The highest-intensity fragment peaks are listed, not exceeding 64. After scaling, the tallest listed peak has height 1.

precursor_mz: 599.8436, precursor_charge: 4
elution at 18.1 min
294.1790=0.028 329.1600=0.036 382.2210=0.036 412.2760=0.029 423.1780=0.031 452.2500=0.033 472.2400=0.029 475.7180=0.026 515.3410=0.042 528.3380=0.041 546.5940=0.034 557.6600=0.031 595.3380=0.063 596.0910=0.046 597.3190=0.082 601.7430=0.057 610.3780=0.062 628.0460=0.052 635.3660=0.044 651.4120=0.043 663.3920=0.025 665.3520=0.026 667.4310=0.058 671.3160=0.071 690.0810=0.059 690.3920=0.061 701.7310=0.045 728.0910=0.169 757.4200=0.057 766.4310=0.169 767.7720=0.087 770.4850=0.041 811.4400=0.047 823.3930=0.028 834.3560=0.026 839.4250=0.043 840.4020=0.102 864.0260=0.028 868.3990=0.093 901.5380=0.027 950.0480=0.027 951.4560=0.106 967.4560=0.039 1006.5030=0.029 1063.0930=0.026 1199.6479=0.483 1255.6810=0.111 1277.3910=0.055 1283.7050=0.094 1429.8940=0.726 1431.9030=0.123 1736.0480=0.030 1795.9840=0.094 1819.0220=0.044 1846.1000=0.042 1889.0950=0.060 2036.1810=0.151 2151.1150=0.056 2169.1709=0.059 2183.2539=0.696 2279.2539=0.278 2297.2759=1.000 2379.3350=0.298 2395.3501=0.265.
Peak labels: y2 at 294.1790, y4 at 452.2500, y10^2+ at 610.3780, y12 at 1429.8940, y16^3+ at 628.0460, y17^3+ at 690.0810, y18^3+ at 728.0910, y19 at 2297.2759, y19^3+ at 766.4310, b5 at 671.3160, b7 at 839.4250, b8 at 967.4560, b18^3+ at 701.7310, y13-18^2+ at 770.4850, y19-18 at 2279.2539, b8-17^2+ at 475.7180, precursor-18^4+ at 595.3380
Candidate: VDNWRPAQPLKNRKIKASFK
P(correct): 0.99
Bonds covered: 10 of 19
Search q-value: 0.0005
Protein: Carbonic anhydrase 2 (Ca2, P00920)
Position in protein: 241-260
Organism: Mus musculus

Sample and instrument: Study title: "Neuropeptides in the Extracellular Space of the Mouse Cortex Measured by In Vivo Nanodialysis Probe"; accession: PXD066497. The sample under study is from Mus musculus. Protease treatment was omitted before the peptides were measured. Which instrument? timsTOF Pro.